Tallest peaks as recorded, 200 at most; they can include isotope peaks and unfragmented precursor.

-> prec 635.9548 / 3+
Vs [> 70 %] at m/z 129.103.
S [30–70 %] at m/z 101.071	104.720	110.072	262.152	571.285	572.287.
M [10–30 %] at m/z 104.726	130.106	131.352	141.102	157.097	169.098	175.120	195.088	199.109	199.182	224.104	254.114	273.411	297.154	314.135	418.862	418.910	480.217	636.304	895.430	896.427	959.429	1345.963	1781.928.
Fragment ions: y2 at 262.152, y5 at 571.285, imm H at 110.072, y5 M+1 at 572.287, y9-CH4SO at 895.430, y9-CH4SO M+1 at 896.427, y1 at 175.120, y9 at 959.429, b2 at 195.088, y9++ at 480.217, b3-H2O at 314.135
Matches:
1. GHHADIGGTTPGSM(ox)PPDSR, 90%
Mods: oxidation on M14; Chemical formula: C77H120N26O29S; Calculated mass: 1904.8435 Da; Mass error: -0.5 ppm; Intensity explained: 42%; Backbone bonds with an ion: 5 of 18; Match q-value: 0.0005; Organism: Bordetella bronchiseptica; Neutral mass: 1904.843 Da

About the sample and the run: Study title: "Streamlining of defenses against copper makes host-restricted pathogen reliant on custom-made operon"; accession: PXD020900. Derived from Bordetella bronchiseptica. Sample details: material: cells; medium: Stainer-Scholte medium. enzyme=trypsin. Which instrument? Q Exactive.